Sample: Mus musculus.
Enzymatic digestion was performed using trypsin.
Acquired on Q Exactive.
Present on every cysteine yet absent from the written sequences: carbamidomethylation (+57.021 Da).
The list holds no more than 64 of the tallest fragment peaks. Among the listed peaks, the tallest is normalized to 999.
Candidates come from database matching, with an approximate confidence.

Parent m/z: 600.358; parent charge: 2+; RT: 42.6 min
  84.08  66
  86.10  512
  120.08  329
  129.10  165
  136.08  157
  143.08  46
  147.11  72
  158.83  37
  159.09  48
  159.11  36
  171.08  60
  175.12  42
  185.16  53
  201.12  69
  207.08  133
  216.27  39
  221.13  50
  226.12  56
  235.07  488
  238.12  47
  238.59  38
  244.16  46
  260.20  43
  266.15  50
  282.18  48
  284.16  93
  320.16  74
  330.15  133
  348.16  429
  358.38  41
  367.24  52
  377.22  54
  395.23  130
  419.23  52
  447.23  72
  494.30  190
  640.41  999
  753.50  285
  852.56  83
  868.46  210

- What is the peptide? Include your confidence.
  {"M(ox)SLVLPPTVVK": 0.99}

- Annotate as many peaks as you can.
  y6	640.41
Imm-L/I	86.10
b2	235.07
b3	348.16
y7	753.50
int. PPTVV	494.30
y1-H2O	129.10
a2	207.08
b3-H2O	330.15
int. PPTV	395.23
b3-CH4SO	284.16
y8	852.56
a3	320.16
b4	447.23
y1	147.11
int. SL	201.12
Imm-K-NH3	84.08
b2-CH4SO	171.08
a4	419.23